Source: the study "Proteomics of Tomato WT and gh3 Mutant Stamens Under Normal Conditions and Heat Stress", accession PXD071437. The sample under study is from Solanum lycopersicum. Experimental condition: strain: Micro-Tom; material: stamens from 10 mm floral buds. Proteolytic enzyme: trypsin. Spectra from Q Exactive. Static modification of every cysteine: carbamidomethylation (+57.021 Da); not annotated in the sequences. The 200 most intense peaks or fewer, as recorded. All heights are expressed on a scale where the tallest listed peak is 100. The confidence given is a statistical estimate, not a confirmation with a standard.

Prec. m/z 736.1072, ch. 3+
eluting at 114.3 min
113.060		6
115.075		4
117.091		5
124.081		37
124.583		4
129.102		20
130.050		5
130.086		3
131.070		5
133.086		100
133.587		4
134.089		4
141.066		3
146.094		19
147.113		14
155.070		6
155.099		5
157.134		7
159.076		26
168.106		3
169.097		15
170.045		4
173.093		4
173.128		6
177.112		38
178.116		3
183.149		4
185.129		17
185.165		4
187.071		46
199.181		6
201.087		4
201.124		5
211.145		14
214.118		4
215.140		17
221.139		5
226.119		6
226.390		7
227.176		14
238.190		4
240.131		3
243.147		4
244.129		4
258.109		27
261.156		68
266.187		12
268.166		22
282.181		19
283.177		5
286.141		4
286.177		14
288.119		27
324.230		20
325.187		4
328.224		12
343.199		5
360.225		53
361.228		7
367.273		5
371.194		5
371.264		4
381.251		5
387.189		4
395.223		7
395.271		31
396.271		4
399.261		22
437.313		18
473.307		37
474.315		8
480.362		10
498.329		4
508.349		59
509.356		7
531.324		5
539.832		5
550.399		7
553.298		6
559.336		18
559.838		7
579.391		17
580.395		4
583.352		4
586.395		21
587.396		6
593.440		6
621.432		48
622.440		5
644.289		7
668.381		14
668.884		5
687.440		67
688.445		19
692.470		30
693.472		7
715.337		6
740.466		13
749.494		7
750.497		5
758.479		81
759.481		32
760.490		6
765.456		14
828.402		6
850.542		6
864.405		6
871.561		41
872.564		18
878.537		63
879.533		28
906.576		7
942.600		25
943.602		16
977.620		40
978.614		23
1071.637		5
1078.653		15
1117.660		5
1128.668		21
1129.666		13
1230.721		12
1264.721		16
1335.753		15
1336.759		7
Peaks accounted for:
y1+ +K	147.113
y2+ +N	261.156
y3+ +V	360.225
y4+ +I	473.307
y5+ +L	586.395
y6+ +T	687.440
y7+ +A	758.479
y8+ +L	871.561
y9+ +A	942.600
y10+ +E	1071.637
y11+ +G	1128.668
b2+ +AP	169.097
b3+ +L	282.181
b5+ +LI	508.349
b6+ +I	621.432
b7+ +A	692.470
b8+ +G	749.494
b9+ +E	878.537
b11+ +VT	1078.653
b13+ +GE	1264.721
b14+ +A	1335.753
y1-H2O+	129.102
y1-NH3+	130.086
y2-H2O+	243.147
y2-NH3+	244.129
y3-NH3+	343.199
y7-H2O+	740.466
b12-H2O+	1117.660
a6+	593.440
a9+	850.542
int. TG-H2O	141.066
int. IA-CO	157.134
int. TG	159.076
int. AT	173.093
int. VT-CO	173.128
int. PL-CO	183.149
int. IA	185.129
int. GE	187.071
int. LL-CO	199.181
int. EA	201.087
int. VT	201.124
int. PL	211.145
int. VN	214.118
int. TL	215.140
int. LL	227.176
int. AGE	258.109
int. LAT-H2O	268.166
int. GEV	286.141
int. LAT	286.177
int. TGE	288.119
int. PLL	324.230
int. TLI	328.224
int. IAGE	371.194
int. GEVT	387.189
int. LATL	399.261
int. PLLI	437.313
int. PLLII	550.399
y3+ 13C	361.228
y4+ 13C	474.315
b5+ 13C	509.356
y5+ 13C	587.396
b6+ 13C	622.440
y6+ 13C	688.445
b7+ 13C	693.472
b8+ 13C	750.497
y7+ 13C	759.481
y7+ 13C2	760.490
y8+ 13C	872.564
b9+ 13C	879.533
y9+ 13C	943.602
y11+ 13C	1129.666
b14+ 13C	1336.759
Hits:
1. APLLIIAGEVTGEALATLIVNK, probability 0.99
Calculated mass: 2205.2984 Da
Matched intensity: 70%
Backbone bonds with an ion: 18 of 21
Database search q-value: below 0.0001
Order not shown by the fragments: A1-P2, V10-T11